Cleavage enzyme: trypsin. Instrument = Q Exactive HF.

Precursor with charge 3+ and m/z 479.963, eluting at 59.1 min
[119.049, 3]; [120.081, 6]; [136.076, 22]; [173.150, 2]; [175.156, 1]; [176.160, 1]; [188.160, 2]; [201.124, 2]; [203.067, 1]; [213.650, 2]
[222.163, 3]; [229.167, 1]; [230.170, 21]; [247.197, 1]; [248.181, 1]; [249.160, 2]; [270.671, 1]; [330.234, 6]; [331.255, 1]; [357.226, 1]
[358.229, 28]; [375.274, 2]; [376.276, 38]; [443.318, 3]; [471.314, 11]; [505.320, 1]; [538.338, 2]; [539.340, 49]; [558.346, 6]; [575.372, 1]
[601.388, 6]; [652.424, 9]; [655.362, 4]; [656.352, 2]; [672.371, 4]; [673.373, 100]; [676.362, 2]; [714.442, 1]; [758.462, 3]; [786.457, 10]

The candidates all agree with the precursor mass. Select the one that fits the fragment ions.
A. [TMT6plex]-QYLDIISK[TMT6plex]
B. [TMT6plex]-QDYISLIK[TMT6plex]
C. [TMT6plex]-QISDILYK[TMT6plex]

[TMT6plex]-QISDILYK[TMT6plex], labeled C. A count of matched b and y ions gives 2 for A, 2 for B and 8 for C.

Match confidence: almost certain, 99%
Assignments: Y immonium at 136.076 | IS internal at 201.124 | SD internal at 203.067 | intact tag at 230.170 | a1 at 330.234 | b1 at 358.229 | y1 at 376.276 | a2 at 443.318 | b2 at 471.314 | y2 at 539.340 | b3 at 558.346 | y3 at 652.424 | b4-H2O at 655.362 | b4-NH3 at 656.352 | b4 at 673.373 | a5 at 758.462 | b5 at 786.457